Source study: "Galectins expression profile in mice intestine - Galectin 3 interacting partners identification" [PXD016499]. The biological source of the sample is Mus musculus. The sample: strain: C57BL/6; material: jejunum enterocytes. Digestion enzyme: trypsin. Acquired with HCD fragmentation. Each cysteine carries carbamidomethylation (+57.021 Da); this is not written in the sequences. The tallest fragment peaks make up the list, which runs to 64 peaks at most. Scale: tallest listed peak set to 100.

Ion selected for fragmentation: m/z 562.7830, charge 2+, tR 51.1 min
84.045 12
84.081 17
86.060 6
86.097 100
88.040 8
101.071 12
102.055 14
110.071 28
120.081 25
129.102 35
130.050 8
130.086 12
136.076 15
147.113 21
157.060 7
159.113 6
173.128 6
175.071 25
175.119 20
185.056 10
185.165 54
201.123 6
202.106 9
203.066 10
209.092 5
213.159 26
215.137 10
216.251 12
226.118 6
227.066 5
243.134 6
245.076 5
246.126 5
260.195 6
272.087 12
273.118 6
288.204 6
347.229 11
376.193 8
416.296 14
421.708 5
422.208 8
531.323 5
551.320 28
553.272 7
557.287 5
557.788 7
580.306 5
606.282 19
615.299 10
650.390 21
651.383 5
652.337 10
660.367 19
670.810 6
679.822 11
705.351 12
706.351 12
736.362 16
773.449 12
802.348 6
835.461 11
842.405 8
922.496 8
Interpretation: DSSGQVGFSIK
How sure: almost certain
Modifications: none | Formula: C48H77N13O18 | Mass error: +0.4 ppm | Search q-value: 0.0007 | Source protein: Syntenin-2 (Sdcbp2, Q99JZ0) | Position in protein: 198-208 | Precursor neutral mass: 1123.551 Da
Fragment assignments: immonium Q-17 (84.045) | immonium K-17 (84.081) | immonium L/I (86.097) | a(1) (88.040) | immonium Q (101.071) | immonium F (120.081) | y(1)-18 (129.102) | y(1)-17 (130.086) | y(1) (147.113) | a(2) (175.071) | b(2)-18 (185.056) | b(2) (203.066) | y(2) (260.195) | b(3)-18 (272.087) | int SGQ (273.118) | y(3) (347.229) | y(5) (551.320) | y(6) (650.390) | y(8) (835.461) | y(9) (922.496)
Likely co-fragmented peptide: DKEATQELIEDLRK (3+), giving y(3) (416.296) | y(4) (531.323) | y(5) (660.367) | y(6) (773.449)